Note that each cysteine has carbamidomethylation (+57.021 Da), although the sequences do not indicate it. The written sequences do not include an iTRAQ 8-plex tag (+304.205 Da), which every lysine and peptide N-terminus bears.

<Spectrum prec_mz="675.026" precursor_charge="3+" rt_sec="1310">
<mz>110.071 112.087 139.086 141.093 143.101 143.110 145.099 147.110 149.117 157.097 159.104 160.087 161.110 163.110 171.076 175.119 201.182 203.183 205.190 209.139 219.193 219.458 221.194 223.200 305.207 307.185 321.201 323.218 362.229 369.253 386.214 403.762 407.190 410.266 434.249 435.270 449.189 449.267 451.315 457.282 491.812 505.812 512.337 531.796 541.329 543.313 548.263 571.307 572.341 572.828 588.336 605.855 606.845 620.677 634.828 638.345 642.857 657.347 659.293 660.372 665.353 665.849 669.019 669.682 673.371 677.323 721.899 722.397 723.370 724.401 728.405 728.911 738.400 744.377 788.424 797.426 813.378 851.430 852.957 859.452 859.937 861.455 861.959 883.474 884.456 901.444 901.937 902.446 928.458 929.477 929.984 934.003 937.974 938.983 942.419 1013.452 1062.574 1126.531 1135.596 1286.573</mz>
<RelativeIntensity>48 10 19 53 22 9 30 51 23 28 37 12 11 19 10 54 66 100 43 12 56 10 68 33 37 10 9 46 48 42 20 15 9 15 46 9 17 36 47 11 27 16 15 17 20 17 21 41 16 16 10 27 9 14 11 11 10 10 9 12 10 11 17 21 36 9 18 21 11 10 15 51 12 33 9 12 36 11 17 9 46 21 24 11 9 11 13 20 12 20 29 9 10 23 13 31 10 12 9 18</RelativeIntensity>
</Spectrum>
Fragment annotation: y1 = 175.119; H immonium = 110.071; b1(2+) = 369.253; b2(2+) = 449.267; y6 = 813.378; y8 = 1013.452; b5(2+) = 605.855; y4 = 548.263; b4(2+) = 541.329; y10 = 1286.573; precursor-H2O(3+) = 669.019; y3 = 449.189; b3(2+) = 505.812; y7 = 942.419; b7(2+) = 738.400; y9 = 1126.531; R-NH3 immonium = 112.087; y5-NH3 = 659.293; b9-NH3(2+) = 859.452; y6(2+) = 407.190
Peptide candidates:
* KCIAEHQVCNR [0.99]
Calculated monoisotopic mass: 2022.0713 Da; Share of listed intensity explained: 20%; Precursor neutral mass: 2022.056 Da; Cleavage: one end was not made by the enzyme

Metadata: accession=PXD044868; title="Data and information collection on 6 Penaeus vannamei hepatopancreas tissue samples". Organism of origin: Penaeus vannamei. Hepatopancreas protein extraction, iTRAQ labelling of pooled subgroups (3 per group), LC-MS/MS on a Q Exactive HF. Sample conditions: material: hepatopancreas; treatment: white spot syndrome virus infection; time: 12 h post infection. The protein sample was treated with trypsin for digestion. The instrument in this experiment was Q Exactive HF.